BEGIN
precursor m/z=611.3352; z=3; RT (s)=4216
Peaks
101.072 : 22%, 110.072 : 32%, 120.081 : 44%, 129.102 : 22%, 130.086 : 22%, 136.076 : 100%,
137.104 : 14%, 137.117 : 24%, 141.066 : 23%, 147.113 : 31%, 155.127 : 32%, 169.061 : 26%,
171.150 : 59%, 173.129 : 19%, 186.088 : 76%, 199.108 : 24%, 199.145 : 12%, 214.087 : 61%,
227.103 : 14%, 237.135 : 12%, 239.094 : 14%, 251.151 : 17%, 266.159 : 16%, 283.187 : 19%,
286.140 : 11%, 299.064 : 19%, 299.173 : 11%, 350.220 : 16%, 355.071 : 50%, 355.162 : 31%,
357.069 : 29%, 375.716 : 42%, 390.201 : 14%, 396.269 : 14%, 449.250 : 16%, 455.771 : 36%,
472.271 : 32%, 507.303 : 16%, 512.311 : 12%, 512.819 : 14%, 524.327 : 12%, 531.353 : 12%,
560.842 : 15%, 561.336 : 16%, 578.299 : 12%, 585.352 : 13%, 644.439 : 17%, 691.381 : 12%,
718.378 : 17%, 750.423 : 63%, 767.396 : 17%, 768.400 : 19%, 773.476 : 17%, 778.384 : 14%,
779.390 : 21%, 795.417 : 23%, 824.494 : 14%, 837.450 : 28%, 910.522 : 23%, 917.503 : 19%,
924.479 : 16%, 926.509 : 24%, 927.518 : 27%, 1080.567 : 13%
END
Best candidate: ANIVHLM(ox)LSSPEQIQK(+8) (secure)
PTMs: oxidation on M7 and a heavy SILAC label on K16; Mass error: +4.6 ppm; Explained intensity: 34%; Cleavages seen: 10 of 15; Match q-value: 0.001; Source protein: Exportin-2 (CSE1L, P55060); Taxon: Homo sapiens; Measured neutral mass: 1830.984 Da; Order not fixed by the main ion series: A1-N2, V4-M7, P11-E12
Fragment assignments: 101.072 [immonium Q]; 110.072 [immonium H]; 137.117 [y1-H2O]; 155.127 [y1]; 169.061 [b2-NH3]; 186.088 [b2]; 266.159 [y2-NH3]; 283.187 [y2]; 299.173 [b3]; 350.220 [int IVH]; 355.162 [int PEQ]; 375.716 [y6 2+]; 396.269 [y3]; 507.303 [y4-NH3]; 524.327 [y4]; 750.423 [y6]; 778.384 [b7-NH3]; 795.417 [b7]; 837.450 [y7]; 924.479 [y8]

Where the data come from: Organism: Homo sapiens. Sample conditions: strain: SNU-1; material: cells; health: stomach cancer; fraction: fraction 7. The peptides result from digestion with trypsin. MS2 spectra: HCD, acquired on Q Exactive.